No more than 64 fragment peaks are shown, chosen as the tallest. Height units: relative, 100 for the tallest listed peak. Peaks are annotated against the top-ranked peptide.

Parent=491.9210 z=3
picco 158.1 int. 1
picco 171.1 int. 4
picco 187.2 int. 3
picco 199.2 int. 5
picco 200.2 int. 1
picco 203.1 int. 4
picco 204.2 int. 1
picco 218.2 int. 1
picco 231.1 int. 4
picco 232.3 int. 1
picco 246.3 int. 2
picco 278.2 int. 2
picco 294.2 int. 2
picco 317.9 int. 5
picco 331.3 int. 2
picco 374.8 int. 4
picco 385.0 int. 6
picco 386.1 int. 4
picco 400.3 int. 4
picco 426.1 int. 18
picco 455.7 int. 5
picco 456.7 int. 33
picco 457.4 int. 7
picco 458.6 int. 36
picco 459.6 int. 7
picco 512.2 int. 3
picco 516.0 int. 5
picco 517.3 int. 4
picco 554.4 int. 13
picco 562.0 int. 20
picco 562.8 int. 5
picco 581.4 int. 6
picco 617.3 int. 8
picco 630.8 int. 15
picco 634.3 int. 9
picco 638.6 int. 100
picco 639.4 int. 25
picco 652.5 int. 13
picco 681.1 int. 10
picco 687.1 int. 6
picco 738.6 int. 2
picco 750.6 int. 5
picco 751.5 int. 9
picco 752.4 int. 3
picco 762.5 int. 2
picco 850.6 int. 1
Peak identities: 634.3 [y5] | 317.9 [y5(2+)] | 762.5 [y6 +K] | 638.6 [y10(2+)] | 426.1 [y10(3+)] | 687.1 [y11(2+) +P] | 458.6 [y11(3+)] | 199.2 [b2 +TP] | 617.3 [y5-17] | 171.1 [a2]
Leading candidate: TPPTEWKPYAQR
How sure: 0.90
Modified residues: none
Explained intensity: 45%
Backbone bonds with an ion: 4 of 11
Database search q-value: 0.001
Neutral mass: 1472.741 Da

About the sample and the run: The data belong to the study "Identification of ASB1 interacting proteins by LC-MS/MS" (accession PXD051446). Material from Mus musculus was analysed. Conditions of this sample: material: testis; treatment: anti-ASB1 immunoprecipitation; extract: immunoprecipitate, in-gel tryptic digest. Cleaved with trypsin. The experiment used LTQ Orbitrap Velos as its mass spectrometer. MS2 resolution: low (0.5 m/z tolerance).